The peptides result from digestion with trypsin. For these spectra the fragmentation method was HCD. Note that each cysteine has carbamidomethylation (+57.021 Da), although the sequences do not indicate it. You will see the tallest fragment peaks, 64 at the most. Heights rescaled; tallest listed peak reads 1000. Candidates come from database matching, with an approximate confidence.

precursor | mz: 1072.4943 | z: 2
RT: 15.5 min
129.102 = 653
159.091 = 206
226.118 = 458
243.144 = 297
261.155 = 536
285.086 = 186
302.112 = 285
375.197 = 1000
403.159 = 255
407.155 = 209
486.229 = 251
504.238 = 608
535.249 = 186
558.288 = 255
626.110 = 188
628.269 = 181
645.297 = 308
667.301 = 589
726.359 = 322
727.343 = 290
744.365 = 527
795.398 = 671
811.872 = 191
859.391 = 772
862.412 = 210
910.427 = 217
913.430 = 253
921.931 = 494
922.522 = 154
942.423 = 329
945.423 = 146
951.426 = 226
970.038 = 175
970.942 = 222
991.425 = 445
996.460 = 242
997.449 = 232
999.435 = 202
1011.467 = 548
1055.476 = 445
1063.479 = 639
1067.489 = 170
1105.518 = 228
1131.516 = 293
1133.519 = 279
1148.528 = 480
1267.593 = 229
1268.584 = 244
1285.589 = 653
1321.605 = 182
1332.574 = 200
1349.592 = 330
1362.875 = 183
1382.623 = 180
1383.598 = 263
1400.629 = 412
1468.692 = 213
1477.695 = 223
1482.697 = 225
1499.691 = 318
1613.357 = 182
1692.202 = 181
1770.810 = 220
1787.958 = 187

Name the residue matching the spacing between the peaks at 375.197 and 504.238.
Difference 129.041, in line with glutamate (E) (residue mass 129.043).

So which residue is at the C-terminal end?
K = lysine.

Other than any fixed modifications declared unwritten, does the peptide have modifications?
The answer is no.

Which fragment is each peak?
261.16 y_2
375.20 y_3
504.24 y_4
667.30 y_5
795.40 y_6
910.43 y_7
1011.47 y_8
1148.53 y_9
1285.59 y_10
1400.63 y_11
1499.69 y_12
921.93 y_15^2
302.11 b_2
403.16 b_3
645.30 b_5
744.37 b_6
859.39 b_7
996.46 b_8
1133.52 b_9
1349.59 b_11
1477.70 b_12
942.42 b_15^2
999.44 b_16^2
129.10 y_1-H2O
243.14 y_2-H2O
486.23 y_4-H2O
1131.52 y_9-NH3
1267.59 y_10-H2O
1382.62 y_11-H2O
1383.60 y_11-NH3
862.41 y_14-H2O^2
913.43 y_15-NH3^2
970.94 y_16-NH3^2
628.27 b_5-NH3
726.36 b_6-H2O
727.34 b_6-NH3
1332.57 b_11-NH3
811.87 b_13-H2O^2
1105.52 a_9
1063.48 precursor-H2O^2
407.16 int YEN
535.25 int KYEN
159.09 immonium W

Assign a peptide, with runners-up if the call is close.
WDTNKVDHHTDKYENNK
Reliability: 0.99

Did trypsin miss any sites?
2: after K5 and K12.

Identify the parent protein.
Coagulation factor XIII A chain (F13A1, P00488), residues 58 to 74.

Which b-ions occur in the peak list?
b2, b3, b5, b6, b7, b8, b9, b11, b12, b15 and b16.

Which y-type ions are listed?
y2, y3, y4, y5, y6, y7, y8, y9, y10, y11, y12 and y15.